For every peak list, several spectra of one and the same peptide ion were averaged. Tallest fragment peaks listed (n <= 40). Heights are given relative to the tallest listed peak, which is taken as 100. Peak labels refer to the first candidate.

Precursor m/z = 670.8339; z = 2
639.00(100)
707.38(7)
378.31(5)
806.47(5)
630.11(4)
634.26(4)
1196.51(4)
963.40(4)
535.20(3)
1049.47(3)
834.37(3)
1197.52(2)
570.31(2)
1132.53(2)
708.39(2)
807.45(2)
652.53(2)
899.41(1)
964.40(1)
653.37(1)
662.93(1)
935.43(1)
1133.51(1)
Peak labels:
378.31,y2
707.38,y5
806.47,y6
1049.47,y8
535.20,b3
634.26,b4
834.37,b6
963.40,b7
708.39,y5 13C
807.45,y6 13C
964.40,b7 13C
Potential peptides: {"(+144.10)-M(+15.99)NEVAEESK(+144.10)": 0.99}
PTMs: an iTRAQ 4-plex tag on the N-terminus, oxidation on M1 and an iTRAQ 4-plex tag on K9 | Chemical formula: C49[13C]6H93N13[15N]2O21S | Calculated monoisotopic mass: 1339.6533 Da | Share of listed intensity explained: 25% | Bond coverage: 5 of 8 | From protein: Heat shock 70 kDa protein 7, chloroplastic (HSP70-7, Q9LTX9) | Taxon: Arabidopsis thaliana

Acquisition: Taxonomy: Arabidopsis thaliana. Method used for fragmentation: CID. Fragment m/z values are accurate only to about 0.5.